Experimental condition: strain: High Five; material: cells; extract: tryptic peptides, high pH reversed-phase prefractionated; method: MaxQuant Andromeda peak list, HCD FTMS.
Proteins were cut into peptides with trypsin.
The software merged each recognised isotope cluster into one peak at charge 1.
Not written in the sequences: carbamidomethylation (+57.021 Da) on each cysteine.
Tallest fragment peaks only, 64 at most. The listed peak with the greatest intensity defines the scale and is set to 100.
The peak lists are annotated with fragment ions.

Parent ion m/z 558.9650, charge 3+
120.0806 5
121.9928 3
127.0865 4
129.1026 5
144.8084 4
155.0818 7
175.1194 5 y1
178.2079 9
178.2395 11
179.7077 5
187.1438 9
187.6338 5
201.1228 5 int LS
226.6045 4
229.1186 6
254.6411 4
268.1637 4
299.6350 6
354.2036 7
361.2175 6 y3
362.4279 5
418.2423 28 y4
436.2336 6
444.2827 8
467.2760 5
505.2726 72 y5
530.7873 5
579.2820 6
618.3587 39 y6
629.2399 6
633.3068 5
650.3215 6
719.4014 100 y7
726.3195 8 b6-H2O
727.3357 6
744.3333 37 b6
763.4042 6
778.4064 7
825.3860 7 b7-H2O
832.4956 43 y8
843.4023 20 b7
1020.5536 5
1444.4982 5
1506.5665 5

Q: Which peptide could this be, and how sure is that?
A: QWAETQVLTLSGVSR
Certainty: confident, 99%

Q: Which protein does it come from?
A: Protein MON2 homolog (LOC113498275, A0A7E5W0C2, Trichoplusia ni), residues 1124 to 1138.

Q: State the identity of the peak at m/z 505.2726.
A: m/z 505.2726 represents y5, namely the last 5 residues (SGVSR), charge 1+.

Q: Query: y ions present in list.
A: y1, y3, y4, y5, y6, y7 and y8.

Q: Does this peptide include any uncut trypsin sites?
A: The peptide contains none.